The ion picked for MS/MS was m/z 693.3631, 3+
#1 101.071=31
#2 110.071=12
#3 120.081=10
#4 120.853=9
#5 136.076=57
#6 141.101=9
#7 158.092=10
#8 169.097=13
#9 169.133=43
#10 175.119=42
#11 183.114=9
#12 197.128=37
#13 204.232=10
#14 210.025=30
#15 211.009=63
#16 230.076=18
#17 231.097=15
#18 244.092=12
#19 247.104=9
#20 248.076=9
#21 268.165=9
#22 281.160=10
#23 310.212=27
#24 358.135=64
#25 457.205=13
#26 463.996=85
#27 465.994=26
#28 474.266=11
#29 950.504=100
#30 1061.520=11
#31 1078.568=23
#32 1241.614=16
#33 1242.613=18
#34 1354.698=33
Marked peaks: 175.119 [y1], 474.266 [y4], 950.504 [y8], 1078.568 [y9], 1241.614 [y10], 1354.698 [y11], 230.076 [b2], 358.135 [b3], 457.205 [b4], 158.092 [y1-NH3], 1061.520 [y9-NH3], 141.101 [internal AP-CO], 169.097 [internal AP], 169.133 [internal PV-CO], 197.128 [internal PV], 244.092 [internal DQ], 268.165 [internal VAP], 310.212 [internal PVL], 101.071 [Imm-Q], 110.071 [Imm-H], 136.076 [Imm-Y], 1242.613 [y10+i]
Shortlist:
1) [Carbamidomethyl]-GDQVAPVLYQPHLEALDR | possible, 60%
2) GD[Carbamidomethyl]QVAPVLYQPHLEALDR | unlikely, 15%
The site of the modification is ambiguous.
Neutral mass: 2077.067 Da

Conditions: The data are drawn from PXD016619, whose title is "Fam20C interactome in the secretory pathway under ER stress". The sample originates from Homo sapiens. Sample details: strain: HepG2; material: cells; genotype: FLAG-tagged Fam20C overexpression; extract: anti-FLAG immunoprecipitation, in-gel digest. The proteins underwent trypsin digestion. Spectra from Q Exactive, fragmentation method HCD.